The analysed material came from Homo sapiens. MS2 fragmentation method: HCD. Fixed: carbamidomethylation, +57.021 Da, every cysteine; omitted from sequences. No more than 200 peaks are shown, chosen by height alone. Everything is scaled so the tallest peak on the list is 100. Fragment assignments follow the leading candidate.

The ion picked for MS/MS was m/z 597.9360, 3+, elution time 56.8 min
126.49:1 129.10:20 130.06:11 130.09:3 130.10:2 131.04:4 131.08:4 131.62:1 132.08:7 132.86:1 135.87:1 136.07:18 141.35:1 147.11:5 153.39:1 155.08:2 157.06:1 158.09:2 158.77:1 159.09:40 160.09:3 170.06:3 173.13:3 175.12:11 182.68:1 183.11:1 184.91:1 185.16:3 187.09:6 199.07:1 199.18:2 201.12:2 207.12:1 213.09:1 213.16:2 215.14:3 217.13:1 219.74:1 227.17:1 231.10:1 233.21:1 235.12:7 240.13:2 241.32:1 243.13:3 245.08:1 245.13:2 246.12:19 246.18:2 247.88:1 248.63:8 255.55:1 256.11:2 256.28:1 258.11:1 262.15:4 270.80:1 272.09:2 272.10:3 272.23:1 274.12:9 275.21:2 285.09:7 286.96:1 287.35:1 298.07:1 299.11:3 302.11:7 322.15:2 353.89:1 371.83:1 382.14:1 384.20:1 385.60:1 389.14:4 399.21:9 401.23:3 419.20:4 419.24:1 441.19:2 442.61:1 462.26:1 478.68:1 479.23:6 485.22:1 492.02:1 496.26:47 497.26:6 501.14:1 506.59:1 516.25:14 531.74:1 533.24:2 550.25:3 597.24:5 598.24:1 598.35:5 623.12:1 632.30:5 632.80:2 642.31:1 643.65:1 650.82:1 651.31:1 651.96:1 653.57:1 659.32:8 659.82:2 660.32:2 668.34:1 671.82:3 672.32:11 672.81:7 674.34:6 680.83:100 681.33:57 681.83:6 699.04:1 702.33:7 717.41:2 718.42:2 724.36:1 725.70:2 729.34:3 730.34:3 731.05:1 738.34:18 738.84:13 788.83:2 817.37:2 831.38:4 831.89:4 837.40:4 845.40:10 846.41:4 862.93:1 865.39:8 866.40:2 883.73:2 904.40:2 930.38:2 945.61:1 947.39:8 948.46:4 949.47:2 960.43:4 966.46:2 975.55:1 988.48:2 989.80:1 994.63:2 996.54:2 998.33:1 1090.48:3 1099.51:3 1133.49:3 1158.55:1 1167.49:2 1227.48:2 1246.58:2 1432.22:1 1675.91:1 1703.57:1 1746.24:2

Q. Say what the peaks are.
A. 680.83 y10++, 681.33 y10++ isotope, 496.26 y4, 159.09 imm W, 738.34 y11++, 136.07 imm Y, 516.25 int DPFR, 738.84 y11++ isotope, 672.32 y10-NH3++, 175.12 y1, 845.40 y6, 274.12 int WD-CO, 399.21 y3, 947.39 b7, 659.32 y5, 248.63 y4++, 865.39 int PFRDWY, 702.33 int PFRDW, 672.81 y10-NH3++ isotope, 302.11 int WD, 235.12 int PH, 497.26 y4 isotope, 681.83 y10++ 2nd isotope, 479.23 y4-NH3, 632.30 y9++, 419.20 int FRD, 831.38 y12++, 262.15 y2, 960.43 y7, 131.04 b1, 831.89 y12++ isotope, 846.41 y6 isotope, 299.11 b2-H2O, 1099.51 y8-NH3, 1133.49 b8, 401.23 int PFR, 550.25 y8-NH3++, 729.34 y11-H2O++, 671.82 y10-H2O++, 160.09 imm W isotope, 660.32 y5 isotope, 322.15 int PHS, 866.40 int PFRDWY isotope, 632.80 y9++ isotope, 930.38 b7-NH3, 245.13 y2-NH3, 158.09 y1-NH3, 213.09 int DP, 207.12 int PH-CO

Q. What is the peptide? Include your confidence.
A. (+43.01)-SWDPFRDWYPHSR
Reliability: confident
Lower-ranked matches: n/a

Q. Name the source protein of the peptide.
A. Heat shock protein beta-1 (HSPB1, P04792), residues 15 to 27.